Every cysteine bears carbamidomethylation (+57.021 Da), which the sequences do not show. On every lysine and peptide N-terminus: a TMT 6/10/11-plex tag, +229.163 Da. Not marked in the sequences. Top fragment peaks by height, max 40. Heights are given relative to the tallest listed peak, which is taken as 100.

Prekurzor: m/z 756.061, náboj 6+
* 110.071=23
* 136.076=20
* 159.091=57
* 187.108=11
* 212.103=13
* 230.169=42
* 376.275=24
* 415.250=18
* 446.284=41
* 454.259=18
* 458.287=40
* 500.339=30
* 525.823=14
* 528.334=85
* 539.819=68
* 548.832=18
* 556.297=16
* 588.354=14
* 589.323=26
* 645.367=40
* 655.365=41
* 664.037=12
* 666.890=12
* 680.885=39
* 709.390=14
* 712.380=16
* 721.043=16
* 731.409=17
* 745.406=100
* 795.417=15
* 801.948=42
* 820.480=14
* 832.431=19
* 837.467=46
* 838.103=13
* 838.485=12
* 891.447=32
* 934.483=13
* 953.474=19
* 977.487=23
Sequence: EAQKYPNAELAWCQEEHKNQGYYDYVKPR
Probability correct: 90%
Next best: nothing close
Mods: only the fixed ones | Calculated monoisotopic mass: 4530.3202 Da | Cleavages seen: 12 of 28 | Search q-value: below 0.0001
Peak labels: 110.07 immonium H, 136.08 immonium Y, 159.09 immonium W, 212.10 internal PN, 230.17 whole tag, 446.28 y5(2+), 458.29 b4(2+), 539.82 b5(2+), 645.37 b7(2+), 680.89 b8(2+), 709.39 y13(3+), 745.41 b9(2+), 795.42 y15(3+), 801.95 b10(2+), 837.47 b11(2+), 838.10 y16(3+), 891.45 y17(3+), 953.47 y18(3+)

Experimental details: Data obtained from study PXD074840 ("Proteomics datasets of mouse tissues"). The sample was prepared from Mus musculus. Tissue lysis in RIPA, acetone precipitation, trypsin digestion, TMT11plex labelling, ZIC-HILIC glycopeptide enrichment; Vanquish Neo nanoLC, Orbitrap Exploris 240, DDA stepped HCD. Experimental condition: strain: C57BL/6N; sex: male and female mixed in TMT set. Protease: trypsin. Spectra were recorded on Orbitrap Exploris 240 using HCD fragmentation.